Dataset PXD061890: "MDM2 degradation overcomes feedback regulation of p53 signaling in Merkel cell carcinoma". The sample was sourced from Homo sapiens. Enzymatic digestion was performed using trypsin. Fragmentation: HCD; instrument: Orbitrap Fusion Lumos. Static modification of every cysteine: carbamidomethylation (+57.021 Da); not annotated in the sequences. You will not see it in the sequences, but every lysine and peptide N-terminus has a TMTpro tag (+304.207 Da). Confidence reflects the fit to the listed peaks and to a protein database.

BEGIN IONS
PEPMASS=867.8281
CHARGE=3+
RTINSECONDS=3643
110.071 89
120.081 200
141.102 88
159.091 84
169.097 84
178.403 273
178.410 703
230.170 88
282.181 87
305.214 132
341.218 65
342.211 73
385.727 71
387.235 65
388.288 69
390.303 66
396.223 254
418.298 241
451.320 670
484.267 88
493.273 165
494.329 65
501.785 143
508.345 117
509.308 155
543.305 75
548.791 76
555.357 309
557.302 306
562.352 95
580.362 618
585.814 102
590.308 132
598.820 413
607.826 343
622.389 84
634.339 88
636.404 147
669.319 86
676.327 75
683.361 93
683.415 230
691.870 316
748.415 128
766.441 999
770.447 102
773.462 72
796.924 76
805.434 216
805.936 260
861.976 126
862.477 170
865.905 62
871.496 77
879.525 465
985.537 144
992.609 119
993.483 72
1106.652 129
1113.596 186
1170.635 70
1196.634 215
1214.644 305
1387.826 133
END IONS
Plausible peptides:
  IHQSTNQTPALNLLWEK - firm, 99%
Mods: only the fixed ones
Precursor mass error: +2.0 ppm
Share of listed intensity explained: 77%
Backbone bonds with an ion: 15 of 16
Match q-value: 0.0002
From protein: Focadhesin (FOCAD, Q5VW36)
Residues: 38-54
Taxon: Homo sapiens
Peak assignments: 110.071 (imm H), 141.102 (int(PA-CO)), 159.091 (imm W), 169.097 (int(PA)), 282.181 (int(PAL)), 305.214 (intact tag), 341.218 (int(LNL)), 342.211 (b3++), 385.727 (b4++), 390.303 (a1), 396.223 (int(PALN)), 418.298 (b1), 451.320 (y1), 484.267 (b6-H2O++), 493.273 (b6++), 509.308 (int(PALNL)), 548.791 (b7-NH3++), 555.357 (b2), 557.302 (b7++), 562.352 (y2-H2O), 580.362 (y2), 598.820 (b8-H2O++), 607.826 (b8++), 622.389 (int(PALNLL)), 683.361 (b10-NH3++), 683.415 (b3), 691.870 (b10++), 748.415 (b11++), 766.441 (y3), 770.447 (b4), 796.924 (b12-NH3++), 805.434 (b12++), 805.936 (b12++ isotope), 861.976 (b13++), 862.477 (b13++ isotope), 871.496 (b5), 879.525 (y4), 985.537 (b6), 992.609 (y5), 1106.652 (y6), 1113.596 (b7), 1196.634 (b8-H2O), 1214.644 (b8), 1387.826 (y9)